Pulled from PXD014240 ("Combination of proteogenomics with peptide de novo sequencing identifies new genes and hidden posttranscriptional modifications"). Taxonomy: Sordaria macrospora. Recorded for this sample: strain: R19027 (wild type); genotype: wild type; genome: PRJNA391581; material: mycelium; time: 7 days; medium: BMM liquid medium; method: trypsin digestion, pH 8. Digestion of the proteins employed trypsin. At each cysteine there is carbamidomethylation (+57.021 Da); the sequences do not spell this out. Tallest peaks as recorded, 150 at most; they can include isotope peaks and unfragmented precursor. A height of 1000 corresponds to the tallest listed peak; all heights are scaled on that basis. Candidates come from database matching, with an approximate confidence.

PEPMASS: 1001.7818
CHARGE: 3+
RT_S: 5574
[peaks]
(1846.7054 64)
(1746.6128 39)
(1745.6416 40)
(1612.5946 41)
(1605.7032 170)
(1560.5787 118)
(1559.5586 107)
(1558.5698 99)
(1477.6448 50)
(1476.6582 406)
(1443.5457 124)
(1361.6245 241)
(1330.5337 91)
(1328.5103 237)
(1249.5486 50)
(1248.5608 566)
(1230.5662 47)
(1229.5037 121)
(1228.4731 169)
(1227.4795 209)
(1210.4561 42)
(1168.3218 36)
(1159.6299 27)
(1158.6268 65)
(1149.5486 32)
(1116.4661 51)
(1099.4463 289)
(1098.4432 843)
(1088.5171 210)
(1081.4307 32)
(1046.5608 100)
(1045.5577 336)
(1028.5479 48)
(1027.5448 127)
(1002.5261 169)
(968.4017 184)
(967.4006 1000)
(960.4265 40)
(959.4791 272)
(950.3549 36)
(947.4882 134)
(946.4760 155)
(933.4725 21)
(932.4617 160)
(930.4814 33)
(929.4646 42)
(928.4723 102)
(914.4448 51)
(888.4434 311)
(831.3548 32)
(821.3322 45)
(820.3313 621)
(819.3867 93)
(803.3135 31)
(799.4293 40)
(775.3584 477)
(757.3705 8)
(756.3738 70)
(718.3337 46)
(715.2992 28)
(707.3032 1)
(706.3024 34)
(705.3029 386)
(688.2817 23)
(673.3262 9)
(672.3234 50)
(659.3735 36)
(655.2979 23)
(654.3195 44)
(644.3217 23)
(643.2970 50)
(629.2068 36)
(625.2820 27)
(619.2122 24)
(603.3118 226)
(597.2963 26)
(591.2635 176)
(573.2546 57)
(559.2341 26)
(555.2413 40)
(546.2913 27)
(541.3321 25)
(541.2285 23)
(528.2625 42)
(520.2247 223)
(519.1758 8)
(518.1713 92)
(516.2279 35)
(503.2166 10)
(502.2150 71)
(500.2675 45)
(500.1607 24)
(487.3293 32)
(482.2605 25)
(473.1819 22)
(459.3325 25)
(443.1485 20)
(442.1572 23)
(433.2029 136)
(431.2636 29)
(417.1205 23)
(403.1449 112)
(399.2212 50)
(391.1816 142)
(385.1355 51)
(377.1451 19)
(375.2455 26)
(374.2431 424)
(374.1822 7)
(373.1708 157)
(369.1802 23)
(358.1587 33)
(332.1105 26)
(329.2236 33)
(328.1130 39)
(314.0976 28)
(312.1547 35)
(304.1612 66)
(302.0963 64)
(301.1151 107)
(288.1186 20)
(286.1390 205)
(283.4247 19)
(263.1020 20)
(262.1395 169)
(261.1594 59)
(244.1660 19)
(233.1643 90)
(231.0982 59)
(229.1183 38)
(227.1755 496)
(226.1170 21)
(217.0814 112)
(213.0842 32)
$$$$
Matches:
1) IIFLGDGTEVLTDADDTEMFDNAEEDK, probability 0.99
Modifications: none | Precursor error: +0.3 ppm | Matched intensity: 58% | Cleavages seen: 19 of 26 | Protein: Protein phosphatase 2C homolog 2 (SMACR_06516, A0A8S8ZGC1) | Residues: 364-390 | Protein's organism: Sordaria macrospora | Measured neutral mass: 3002.324 Da | Residues whose order the peaks leave open: G5-D6, G7-E9, T12-A14, D26-K27
Fragment matches: [(967.4006, "y_8"), (1098.4432, "y_9"), (820.3313, "y_7"), (227.1755, "b_2"), (374.2431, "b_3"), (705.3029, "y_6"), (1045.5577, "b_10"), (1099.4463, "y_9 M+1"), (1328.5103, "y_11"), (520.2247, "y_4"), (1227.4795, "y_10"), (286.1390, "int(LGD)"), (968.4017, "y_8 M+1"), (591.2635, "y_5"), (262.1395, "y_2"), (1228.4731, "y_10 M+1"), (373.1708, "y_3-H2O"), (946.4760, "b_9"), (391.1816, "y_3"), (1027.5448, "b_10-H2O"), (1443.5457, "y_12"), (403.1449, "int(DGTE)"), (217.0814, "int(TD)"), (301.1151, "int(DNA)"), (928.4723, "b_9-H2O"), (1046.5608, "b_10 M+1"), (1558.5698, "y_13"), (233.1643, "int(IF-CO)"), (502.2150, "y_4-H2O"), (1158.6268, "b_11"), (302.0963, "int(DAD)"), (231.0982, "int(TE)"), (261.1594, "int(IF)"), (573.2546, "y_5-H2O"), (1028.5479, "b_10-H2O M+1"), (821.3322, "y_7 M+1"), (1210.4561, "y_10-NH3"), (1612.5946, "y_14-NH3"), (799.4293, "b_8-H2O"), (229.1183, "int(EV)"), (659.3735, "b_6"), (706.3024, "y_6 M+1"), (487.3293, "b_4"), (803.3135, "y_7-NH3"), (431.2636, "int(IFLG)"), (314.0976, "int(DDT-H2O)"), (1159.6299, "b_11 M+1"), (332.1105, "int(DDT)"), (375.2455, "b_3 M+1"), (459.3325, "a_4"), (688.2817, "y_6-NH3"), (263.1020, "int(FD)"), (288.1186, "int(GTE)"), (377.1451, "int(FDN)"), (503.2166, "y_4-H2O M+1"), (707.3032, "y_6 M+2")]